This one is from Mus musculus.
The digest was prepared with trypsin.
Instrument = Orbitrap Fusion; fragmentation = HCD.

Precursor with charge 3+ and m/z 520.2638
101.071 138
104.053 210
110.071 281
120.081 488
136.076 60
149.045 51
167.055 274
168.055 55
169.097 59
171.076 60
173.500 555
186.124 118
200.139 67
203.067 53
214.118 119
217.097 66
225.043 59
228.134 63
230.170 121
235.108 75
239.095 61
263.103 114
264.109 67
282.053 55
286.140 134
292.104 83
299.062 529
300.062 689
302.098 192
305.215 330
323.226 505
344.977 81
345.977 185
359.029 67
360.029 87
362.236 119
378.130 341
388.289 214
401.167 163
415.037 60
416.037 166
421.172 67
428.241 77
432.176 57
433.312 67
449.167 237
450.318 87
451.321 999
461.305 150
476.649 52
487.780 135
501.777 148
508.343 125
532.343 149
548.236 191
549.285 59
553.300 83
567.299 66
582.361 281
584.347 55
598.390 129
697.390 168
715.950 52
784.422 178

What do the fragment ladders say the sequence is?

With a charge of 3+, the precursor at m/z 520.2638 amounts to 1557.770 Da as a neutral molecule.

y series, C-terminal end first, starting from the mass of water plus a proton (19.018):
y1 451.321: +432.303 = K(+304.21)
y2 582.361: +131.040 = M
y3 697.390: +115.029 = D
y4 784.422: +87.032 = S
Last y -> MH+ (whole peptide): 774.35 = a stretch that the mass alone does not identify

b series, reading in from the N-terminus, initial value a proton (1.007):
b2 263.103: +262.096 = a mass that would fit D + F, or M + M
b3 378.130: +115.027 = D
b4 449.167: +71.037 = A
b5 548.236: +99.069 = V

b 548.236 plus y 784.422 differs from the neutral mass plus two protons by 227.13 = a mass that would fit A + R, or L/I + N, or Q + V

Reading, N- to C-terminus: <gap 262.096>DAV<gap 227.13>SDMK[+304.2071] (unresolved stretches are given as masses).

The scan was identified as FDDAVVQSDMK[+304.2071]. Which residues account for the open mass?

262.096: FD, 262.095 by calculation
227.13: VQ, 227.127 by calculation
Total: 1557.767 Da calculated, 1557.770 Da from the precursor.

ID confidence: 99%
Peak identities: imm. Q = 101.071 | imm. M = 104.053 | imm. F = 120.081 | a2 = 235.108 | b2 = 263.103 | int(DAV) = 286.140 | int(DDA) = 302.098 | cleaved tag = 305.215 | b3 = 378.130 | int(DDAV) = 401.167 | a4 = 421.172 | y1-H2O = 433.312 | b4 = 449.167 | y1 = 451.321 | b5 = 548.236 | y2 = 582.361 | y3 = 697.390 | y4 = 784.422